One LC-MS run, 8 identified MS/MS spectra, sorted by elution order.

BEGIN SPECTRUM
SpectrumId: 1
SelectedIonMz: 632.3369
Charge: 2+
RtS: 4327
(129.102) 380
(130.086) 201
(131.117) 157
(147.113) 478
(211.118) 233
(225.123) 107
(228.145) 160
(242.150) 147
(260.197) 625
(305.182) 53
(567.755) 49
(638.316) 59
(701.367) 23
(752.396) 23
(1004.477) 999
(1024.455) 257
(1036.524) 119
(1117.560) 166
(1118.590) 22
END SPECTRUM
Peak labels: 147.113 [y(1)], 260.197 [y(2)], 1036.524 [y(10)], 228.145 [b(2)], 701.367 [b(7)], 1004.477 [b(10)], 1117.560 [b(11)], 129.102 [y(1)-H2O], 130.086 [y(1)-NH3], 211.118 [b(2)-NH3]
Top hit: ARPATGFSTDLK (confidence 0.90)
Protein: ATP phosphoribosyltransferase regulatory subunit (hisZ, Q88DD7) | Organism: Pseudomonas putida | Residues whose order the peaks leave open: A1-R2, P3-F7, S8-D10

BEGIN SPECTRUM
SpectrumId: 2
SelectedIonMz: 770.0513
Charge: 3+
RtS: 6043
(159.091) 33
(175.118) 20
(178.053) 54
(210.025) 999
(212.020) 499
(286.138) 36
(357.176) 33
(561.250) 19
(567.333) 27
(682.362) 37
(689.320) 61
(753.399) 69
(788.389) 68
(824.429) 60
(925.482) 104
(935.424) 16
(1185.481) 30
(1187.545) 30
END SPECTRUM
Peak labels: 175.118 [y(1)], 567.333 [y(5)], 682.362 [y(6)], 753.399 [y(7)], 824.429 [y(8)], 925.482 [y(9)], 286.138 [b(3)], 357.176 [b(4)], 1187.545 [b(12)]
Top hit: ADVAVTNKADDSPVTAADLAAHR (confidence 0.90)
Protein: 3'(2'),5'-bisphosphate nucleotidase CysQ (cysQ, Q88R73) | Organism: Pseudomonas putida | Residues whose order the peaks leave open: A1-V3, V5-S12, P13-V14, L19-H22

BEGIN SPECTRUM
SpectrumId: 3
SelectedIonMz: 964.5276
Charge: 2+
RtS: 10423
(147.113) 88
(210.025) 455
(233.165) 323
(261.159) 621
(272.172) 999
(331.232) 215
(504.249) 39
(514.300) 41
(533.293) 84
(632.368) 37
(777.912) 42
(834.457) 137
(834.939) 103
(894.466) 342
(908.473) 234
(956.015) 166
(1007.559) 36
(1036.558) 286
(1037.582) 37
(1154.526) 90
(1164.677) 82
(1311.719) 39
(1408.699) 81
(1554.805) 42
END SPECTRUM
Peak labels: 147.113 [y(1)], 331.232 [y(3)], 533.293 [y(5)], 632.368 [y(6)], 908.473 [y(8)], 1036.558 [y(9)], 1164.677 [y(10)], 1311.719 [y(11)], 1554.805 [y(13)], 777.912 [y(13)++], 834.457 [y(14)++], 261.159 [b(2)], 834.939 [b(14)++], 233.165 [a(2)], 956.015 [p-NH3++], 504.249 [internal FIEN]
Top hit: LFIENFKKFEVSDAIK (confidence 0.99)
Protein: Phosphoenolpyruvate carboxykinase (ATP) (pckA, A5VX32) | Organism: Pseudomonas putida | Residues whose order the peaks leave open: L1-F2, E4-N5, F9-E10, S12-D13

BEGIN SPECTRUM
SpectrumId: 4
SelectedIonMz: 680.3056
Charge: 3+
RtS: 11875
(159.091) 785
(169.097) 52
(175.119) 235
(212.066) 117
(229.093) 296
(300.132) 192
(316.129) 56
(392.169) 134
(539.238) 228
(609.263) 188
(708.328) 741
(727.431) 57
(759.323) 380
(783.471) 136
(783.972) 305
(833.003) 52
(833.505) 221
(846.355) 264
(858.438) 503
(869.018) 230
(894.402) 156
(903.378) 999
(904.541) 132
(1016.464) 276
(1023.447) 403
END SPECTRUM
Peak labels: 175.119 [y(1)], 392.169 [y(3)], 539.238 [y(4)], 759.323 [y(6)], 846.355 [y(7)], 903.378 [y(8)], 1016.464 [y(9)], 609.263 [b(6)], 708.328 [b(7)], 894.402 [b(8)], 1023.447 [b(9)], 316.129 [internal WE], 159.091 [immonium W]
Top hit: EHGGDLVWELGSGYFGC(cam)R (confidence 0.99)
Protein: Glutamate synthase, large subunit (PP_1060, Q88NZ3) | Organism: Pseudomonas putida | Residues whose order the peaks leave open: E1-L6, G13-Y14, G16-C17

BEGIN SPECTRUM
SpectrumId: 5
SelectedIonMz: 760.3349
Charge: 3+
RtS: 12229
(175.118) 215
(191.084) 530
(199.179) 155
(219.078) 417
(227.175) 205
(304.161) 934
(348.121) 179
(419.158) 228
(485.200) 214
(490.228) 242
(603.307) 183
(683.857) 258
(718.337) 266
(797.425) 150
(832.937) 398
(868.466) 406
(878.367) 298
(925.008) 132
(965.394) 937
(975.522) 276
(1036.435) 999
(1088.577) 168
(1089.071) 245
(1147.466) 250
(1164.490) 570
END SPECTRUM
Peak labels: 175.118 [y(1)], 304.161 [y(2)], 490.228 [y(4)], 603.307 [y(5)], 718.337 [y(6)], 878.367 [y(7)], 965.394 [y(8)], 1036.435 [y(9)], 1164.490 [y(10)], 219.078 [b(2)], 348.121 [b(3)], 419.158 [b(4)], 1147.466 [y(10)-NH3], 191.084 [a(2)], 485.200 [internal SYYA]
Top hit: SMEAVSYYAIQASC(cam)DLADER (confidence 0.99)
Protein: Ribonucleoside-diphosphate reductase (nrdA, Q88NM8) | Organism: Pseudomonas putida | Residues whose order the peaks leave open: S1-M2, V5-I10, A17-D18

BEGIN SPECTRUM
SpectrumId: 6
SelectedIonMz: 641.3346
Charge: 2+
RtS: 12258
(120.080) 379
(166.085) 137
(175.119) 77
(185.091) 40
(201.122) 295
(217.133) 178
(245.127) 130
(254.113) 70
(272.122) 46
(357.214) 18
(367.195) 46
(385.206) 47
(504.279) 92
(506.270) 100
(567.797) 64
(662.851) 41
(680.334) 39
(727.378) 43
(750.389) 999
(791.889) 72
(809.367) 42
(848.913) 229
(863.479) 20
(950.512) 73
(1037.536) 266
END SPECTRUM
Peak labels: 175.119 [y(1)], 506.270 [y(4)], 750.389 [y(6)], 863.479 [y(7)], 950.512 [y(8)], 1037.536 [y(9)], 567.797 [y(10)++], 245.127 [b(2)], 217.133 [a(2)], 185.091 [internal PS], 201.122 [internal SL], 254.113 [internal PSS-H2O], 272.122 [internal PSS], 385.206 [internal PSSL], 120.080 [immonium F]
Top hit: FPSSLPFPFSR (confidence 0.99)
Protein: Endoribonuclease (PP_2247, Q88KP3) | Organism: Pseudomonas putida | Residues whose order the peaks leave open: P6-F7, P8-S10

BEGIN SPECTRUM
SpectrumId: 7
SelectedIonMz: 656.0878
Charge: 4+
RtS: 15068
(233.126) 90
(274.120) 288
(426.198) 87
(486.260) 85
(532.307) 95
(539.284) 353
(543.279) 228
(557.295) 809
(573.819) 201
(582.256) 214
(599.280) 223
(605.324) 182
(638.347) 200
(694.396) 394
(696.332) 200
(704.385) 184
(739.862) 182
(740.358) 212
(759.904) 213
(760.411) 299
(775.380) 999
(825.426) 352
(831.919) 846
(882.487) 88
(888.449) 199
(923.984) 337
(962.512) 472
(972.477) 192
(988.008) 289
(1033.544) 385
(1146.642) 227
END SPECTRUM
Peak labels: 532.307 [y(5)], 962.512 [y(9)], 1033.544 [y(10)], 1146.642 [y(11)], 573.819 [y(11)++], 694.396 [y(14)++], 759.904 [y(15)++], 825.426 [y(16)++], 599.280 [b(7)], 696.332 [b(8)], 972.477 [b(10)], 582.256 [b(7)-NH3], 274.120 [internal MAA], 760.411 [y(15)++ M+1]
Top hit: VAGADANPYLMMAAVLAGVHHGLTNK (confidence 0.90)
Protein: Glutamylpolyamine synthetase (spuI, Q88CJ6) | Organism: Pseudomonas putida | Residues whose order the peaks leave open: V1-N7, Y9-L10, A13-V15, G18-H21, G22-K26

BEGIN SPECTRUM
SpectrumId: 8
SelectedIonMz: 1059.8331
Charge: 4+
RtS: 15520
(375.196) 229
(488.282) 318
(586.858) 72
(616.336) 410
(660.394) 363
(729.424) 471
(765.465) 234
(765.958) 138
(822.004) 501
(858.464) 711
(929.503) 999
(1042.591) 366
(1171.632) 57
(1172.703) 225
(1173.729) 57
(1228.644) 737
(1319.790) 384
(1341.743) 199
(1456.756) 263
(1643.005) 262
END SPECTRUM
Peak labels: 375.196 [y(3)], 488.282 [y(4)], 616.336 [y(5)], 729.424 [y(6)], 858.464 [y(7)], 929.503 [y(8)], 1042.591 [y(9)], 1171.632 [y(10)], 1228.644 [y(11)], 1341.743 [y(12)], 1456.756 [y(13)], 1172.703 [b(12)], 586.858 [b(12)++], 1319.790 [b(13)], 660.394 [b(13)++], 765.465 [b(15)++], 1643.005 [b(16)], 822.004 [b(16)++]
Top hit: LVKPHGVSLAGIFPLLPNVAWTNQGAVDLGELAELQLEAR (confidence 0.90)
Protein: 2,3,4,5-tetrahydropyridine-2,6-dicarboxylate N-succinyltransferase (dapD, Q88MP1) | Organism: Pseudomonas putida | Residues whose order the peaks leave open: L1-I12, P14-L15, P17-V27, E38-R40

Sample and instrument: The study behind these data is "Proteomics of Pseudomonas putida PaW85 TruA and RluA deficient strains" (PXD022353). Sample from Pseudomonas putida KT2440. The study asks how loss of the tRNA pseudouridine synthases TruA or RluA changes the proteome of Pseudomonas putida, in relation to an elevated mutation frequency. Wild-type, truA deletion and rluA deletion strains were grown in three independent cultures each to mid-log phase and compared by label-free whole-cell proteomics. Conditions of this sample: strain: PaW85 (KT2440 isogenic); material: whole cells; genotype: wild type; medium: M9 glucose + casamino acids; time: mid-log phase. The digest was prepared with trypsin. The experiment used LTQ Orbitrap XL as its mass spectrometer.